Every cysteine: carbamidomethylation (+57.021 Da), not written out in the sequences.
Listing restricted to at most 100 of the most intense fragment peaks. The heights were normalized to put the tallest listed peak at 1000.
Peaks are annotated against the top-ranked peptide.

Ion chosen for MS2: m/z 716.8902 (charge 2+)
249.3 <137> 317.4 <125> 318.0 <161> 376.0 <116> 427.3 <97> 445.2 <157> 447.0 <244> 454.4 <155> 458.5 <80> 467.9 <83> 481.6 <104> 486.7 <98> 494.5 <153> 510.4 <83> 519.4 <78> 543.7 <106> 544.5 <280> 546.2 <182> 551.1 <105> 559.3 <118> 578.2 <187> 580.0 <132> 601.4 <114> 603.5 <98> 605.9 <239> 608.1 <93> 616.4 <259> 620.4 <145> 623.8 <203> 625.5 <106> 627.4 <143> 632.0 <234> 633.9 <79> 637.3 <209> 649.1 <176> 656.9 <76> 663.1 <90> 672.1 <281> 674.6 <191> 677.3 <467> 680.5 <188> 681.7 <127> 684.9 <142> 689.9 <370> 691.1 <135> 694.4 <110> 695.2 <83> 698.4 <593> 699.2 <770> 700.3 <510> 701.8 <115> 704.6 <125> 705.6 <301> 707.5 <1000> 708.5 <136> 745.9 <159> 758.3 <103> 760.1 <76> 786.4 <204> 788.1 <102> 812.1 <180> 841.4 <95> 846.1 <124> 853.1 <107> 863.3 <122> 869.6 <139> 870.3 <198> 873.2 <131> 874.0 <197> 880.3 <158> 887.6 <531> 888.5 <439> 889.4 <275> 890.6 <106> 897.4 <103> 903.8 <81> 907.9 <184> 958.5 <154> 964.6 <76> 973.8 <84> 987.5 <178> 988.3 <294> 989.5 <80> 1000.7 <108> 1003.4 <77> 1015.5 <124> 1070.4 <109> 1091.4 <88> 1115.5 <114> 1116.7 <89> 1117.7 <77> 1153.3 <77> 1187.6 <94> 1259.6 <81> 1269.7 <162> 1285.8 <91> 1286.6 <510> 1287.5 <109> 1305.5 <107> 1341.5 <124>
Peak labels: y3 (317.4) | b3 (318.0) | y4-H2O (427.3) | y4 (445.2) | b4 (447.0) | y5 (544.5) | b5 (546.2) | y11++ (632.0) | parent-H2O++ (707.5) | b7-H2O (758.3) | y7 (786.4) | y8 (887.6) | b9 (988.3) | b9 13C (989.5) | y10 (1115.5) | y10 13C (1116.7) | b11 (1187.6) | b12 (1286.6) | b12 13C (1287.5)
Hits:
1. AVM[Oxidation]EVTEIVQAVK, 99%
Elemental formula: C62H109N15O21S | Calculated mass: 1431.7643 Da | Precursor mass error: +1.1 ppm | Backbone bonds with an ion: 10 of 12 | Source protein: non-specific serine/threonine protein kinase (KP509_24G066200, A0A8T2RY73) | Species: Ceratopteris richardii | Stretches of unproven order: A1-V2, E7-I8

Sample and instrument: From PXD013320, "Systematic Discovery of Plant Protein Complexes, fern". The analysed material came from Ceratopteris richardii. The sample: run type: fraction series; material: frond extract; extract: native extract, size exclusion chromatography. Proteins were cut into peptides with trypsin. Spectra were acquired on Orbitrap Fusion. Fragment masses are of low resolution, good to about 0.5 m/z.